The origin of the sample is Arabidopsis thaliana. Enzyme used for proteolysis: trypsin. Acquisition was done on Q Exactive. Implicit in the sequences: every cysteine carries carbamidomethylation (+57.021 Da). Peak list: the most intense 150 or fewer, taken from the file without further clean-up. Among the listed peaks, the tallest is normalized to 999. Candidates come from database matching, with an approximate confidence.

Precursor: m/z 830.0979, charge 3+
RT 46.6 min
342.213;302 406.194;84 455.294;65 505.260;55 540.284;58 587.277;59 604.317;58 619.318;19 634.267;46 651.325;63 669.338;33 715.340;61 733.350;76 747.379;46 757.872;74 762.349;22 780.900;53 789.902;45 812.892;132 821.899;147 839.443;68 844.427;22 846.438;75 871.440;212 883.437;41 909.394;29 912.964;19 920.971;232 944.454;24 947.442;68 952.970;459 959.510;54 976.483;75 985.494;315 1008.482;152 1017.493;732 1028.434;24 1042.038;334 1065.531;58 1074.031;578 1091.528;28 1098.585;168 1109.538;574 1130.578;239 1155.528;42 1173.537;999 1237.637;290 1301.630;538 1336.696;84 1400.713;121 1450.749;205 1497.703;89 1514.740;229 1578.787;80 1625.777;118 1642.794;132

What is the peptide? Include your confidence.
DILLEYVQNVKPEFMEM(+15.99)FVK
Posterior probability: 85%

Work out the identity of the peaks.
y4 540.28; y5 669.34; y7 947.44; y9 1173.54; y9^2 587.28; y10 1301.63; y10^2 651.33; y11 1400.71; y12 1514.74; y12^2 757.87; y13 1642.79; y13^2 821.90; y14^2 871.44; y15^2 952.97; y16^2 1017.49; y17^2 1074.03; y18^2 1130.58; b4 455.29; b6 747.38; y7-CH4SO 883.44; y9-CH4SO 1109.54; y9-H2O 1155.53; y10-CH4SO 1237.64; y10-CH4SO^2 619.32; y11-CH4SO 1336.70; y12-CH4SO 1450.75; y12-NH3 1497.70; y13-NH3 1625.78; y13-CH4SO^2 789.90; y13-H2O^2 812.89; y14-CH4SO^2 839.44; y15-CH4SO^2 920.97; y15-NH3^2 944.45; y16-CH4SO^2 985.49; y16-H2O^2 1008.48; y17-CH4SO^2 1042.04; y17-NH3^2 1065.53; y18-CH4SO^2 1098.59; internal-NVK 342.21

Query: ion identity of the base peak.
The peak at m/z 1173.537 is assigned to y9, which represents the last 9 residues (PEFMEMFVK), charge 1+.

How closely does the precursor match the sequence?
The error is +11.6 ppm relative to the theoretical m/z of 830.0883.

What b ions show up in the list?
b4 and b6.